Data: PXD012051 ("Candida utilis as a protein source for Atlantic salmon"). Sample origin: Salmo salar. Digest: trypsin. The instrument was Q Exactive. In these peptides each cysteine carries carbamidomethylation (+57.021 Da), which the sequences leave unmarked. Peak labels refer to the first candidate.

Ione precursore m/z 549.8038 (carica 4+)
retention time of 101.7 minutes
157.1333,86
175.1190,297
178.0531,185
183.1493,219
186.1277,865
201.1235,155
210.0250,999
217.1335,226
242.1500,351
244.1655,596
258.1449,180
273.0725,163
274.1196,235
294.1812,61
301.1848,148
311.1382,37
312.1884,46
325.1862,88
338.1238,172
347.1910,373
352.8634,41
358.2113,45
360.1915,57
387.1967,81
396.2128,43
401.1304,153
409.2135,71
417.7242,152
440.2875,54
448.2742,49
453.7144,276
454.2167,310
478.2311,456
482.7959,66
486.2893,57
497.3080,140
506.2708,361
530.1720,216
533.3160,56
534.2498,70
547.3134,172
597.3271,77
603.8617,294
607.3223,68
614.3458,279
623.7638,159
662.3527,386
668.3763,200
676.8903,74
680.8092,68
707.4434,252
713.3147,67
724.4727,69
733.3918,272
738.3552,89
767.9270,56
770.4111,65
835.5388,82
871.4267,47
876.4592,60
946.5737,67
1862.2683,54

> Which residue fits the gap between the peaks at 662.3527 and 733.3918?
The gap comes to 71.0391. The residue that fits is alanine (A), residue mass 71.0371.

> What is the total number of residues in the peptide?
Its length is 20 residues.

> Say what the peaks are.
258.1449 y2-18 | 274.1196 int. AMA | 294.1812 int. PLT-18 | 312.1884 int. PLT | 347.1910 y3 | 440.2875 b4 | 478.2311 y4 | 482.7959 b9^2 | 497.3080 b5 | 547.3134 b10^2 | 597.3271 int. PLKEE | 603.8617 b11^2 | 662.3527 y6 | 668.3763 b12^2 | 707.4434 b7 | 733.3918 y7 | 767.9270 b14^2 | 835.5388 b8 | 946.5737 b9-18

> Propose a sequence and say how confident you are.
KPLTGPLKEELEQALAMAEK
Conf.: 99%

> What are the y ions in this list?
y3, y4, y6 and y7.

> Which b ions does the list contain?
b4, b5, b7, b8, b9, b10, b11, b12 and b14.

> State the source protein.
Clusterin (CLUS, C0H9Y2), residues 336 to 355.

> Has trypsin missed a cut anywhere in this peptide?
1 skipped, after K8.